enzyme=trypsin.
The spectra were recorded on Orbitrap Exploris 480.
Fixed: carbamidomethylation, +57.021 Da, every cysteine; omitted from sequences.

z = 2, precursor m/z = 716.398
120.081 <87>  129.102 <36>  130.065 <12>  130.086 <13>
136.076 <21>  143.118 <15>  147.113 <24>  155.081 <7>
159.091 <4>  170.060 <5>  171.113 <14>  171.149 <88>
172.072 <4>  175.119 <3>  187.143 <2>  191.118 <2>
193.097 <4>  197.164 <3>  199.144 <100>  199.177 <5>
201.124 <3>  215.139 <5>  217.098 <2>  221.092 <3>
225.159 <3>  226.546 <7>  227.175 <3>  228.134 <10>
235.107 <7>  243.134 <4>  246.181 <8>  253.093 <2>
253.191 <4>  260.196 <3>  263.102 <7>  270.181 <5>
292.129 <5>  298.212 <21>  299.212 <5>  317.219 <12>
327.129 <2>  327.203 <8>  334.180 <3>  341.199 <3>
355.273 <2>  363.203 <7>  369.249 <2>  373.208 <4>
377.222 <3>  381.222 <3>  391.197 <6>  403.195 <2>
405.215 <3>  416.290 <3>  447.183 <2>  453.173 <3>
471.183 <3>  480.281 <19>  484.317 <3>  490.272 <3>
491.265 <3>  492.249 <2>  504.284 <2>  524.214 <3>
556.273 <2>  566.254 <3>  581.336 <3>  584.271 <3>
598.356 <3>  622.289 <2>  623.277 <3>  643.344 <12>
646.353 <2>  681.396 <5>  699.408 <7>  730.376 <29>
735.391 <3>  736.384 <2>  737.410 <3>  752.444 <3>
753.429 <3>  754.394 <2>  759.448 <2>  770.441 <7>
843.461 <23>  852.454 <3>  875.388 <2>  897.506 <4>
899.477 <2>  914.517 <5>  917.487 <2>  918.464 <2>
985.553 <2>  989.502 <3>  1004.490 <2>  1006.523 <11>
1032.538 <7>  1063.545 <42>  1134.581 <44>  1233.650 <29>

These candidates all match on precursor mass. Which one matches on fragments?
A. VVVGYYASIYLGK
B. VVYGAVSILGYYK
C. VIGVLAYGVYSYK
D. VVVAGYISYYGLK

VVVAGYISYYGLK, option D. Matched ions (b and y): 7 for A, 6 for B, 4 for C and 14 for D.

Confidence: very strong
Peak assignments: b(2) = 199.144, a(2) = 171.149, y(10) = 1134.581, y(9) = 1063.545, y(1)-H2O = 129.102, y(6) = 730.376, y(11) = 1233.650, y(1) = 147.113, y(7) = 843.461, b(3) = 298.212, immonium Y = 136.076, y(4) = 480.281, internal-VA-CO = 143.118, internal-VA = 171.113, y(1)-NH3 = 130.086, y(3) = 317.219, y(5) = 643.344, y(8) = 1006.523, internal-VAG = 228.134, internal-VVAG = 327.203, internal-VAGY = 391.197, internal-VVA = 270.181, internal-AGY = 292.129, internal-GY-CO = 193.097, internal-IS = 201.124, internal-GY = 221.092, y(2) = 260.196, y(8)-NH3 = 989.502, internal-AGYI = 405.215, b(4) = 369.249